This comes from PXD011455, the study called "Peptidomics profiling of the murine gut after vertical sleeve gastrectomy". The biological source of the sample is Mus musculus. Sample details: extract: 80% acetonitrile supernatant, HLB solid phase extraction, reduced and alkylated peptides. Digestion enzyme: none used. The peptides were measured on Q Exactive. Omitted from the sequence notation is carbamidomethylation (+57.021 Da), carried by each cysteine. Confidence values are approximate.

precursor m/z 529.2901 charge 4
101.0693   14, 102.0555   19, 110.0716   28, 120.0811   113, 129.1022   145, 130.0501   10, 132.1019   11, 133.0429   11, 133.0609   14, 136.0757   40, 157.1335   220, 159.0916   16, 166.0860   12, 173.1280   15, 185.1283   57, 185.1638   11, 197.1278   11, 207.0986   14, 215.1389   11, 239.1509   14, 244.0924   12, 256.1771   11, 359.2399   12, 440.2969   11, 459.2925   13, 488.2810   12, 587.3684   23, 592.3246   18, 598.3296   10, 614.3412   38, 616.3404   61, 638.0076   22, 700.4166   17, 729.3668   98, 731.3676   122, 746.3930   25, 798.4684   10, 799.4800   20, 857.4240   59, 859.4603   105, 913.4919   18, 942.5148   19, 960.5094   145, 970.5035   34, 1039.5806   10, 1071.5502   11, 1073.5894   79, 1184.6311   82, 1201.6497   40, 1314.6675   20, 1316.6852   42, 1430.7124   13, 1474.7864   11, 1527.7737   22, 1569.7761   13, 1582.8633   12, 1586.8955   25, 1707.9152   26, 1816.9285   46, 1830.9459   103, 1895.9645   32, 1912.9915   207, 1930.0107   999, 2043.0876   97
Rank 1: AIVRFPNDQLTKDQERAL [0.99]
Modified residues: none
Elemental formula: C92H152N28O29
Error: +1.6 ppm
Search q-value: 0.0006
From protein: Myeloperoxidase (Mpo, P11247)
Species: Mus musculus
Stretches of unproven order: none
Labelled peaks:
132.1019: y1
359.2399: y3
488.2810: y4
616.3404: y5
731.3676: y6
859.4603: y7
960.5094: y8
1073.5894: y9
1201.6497: y10
1316.6852: y11
1430.7124: y12
1527.7737: y13
1830.9459: y15
1930.0107: y16
2043.0876: y17
185.1283: b2
440.2969: b4
587.3684: b5
798.4684: b7
913.4919: b8
638.0076: b16+++
598.3296: y5-H2O
1184.6311: y10-NH3
592.3246: y10-H2O++
1912.9915: y16-NH3
157.1335: a2
197.1278: int. LT-H2O
215.1389: int. LT
244.0924: int. DQ
256.1771: int. VR
101.0693: imm. Q
102.0555: imm. E
120.0811: imm. F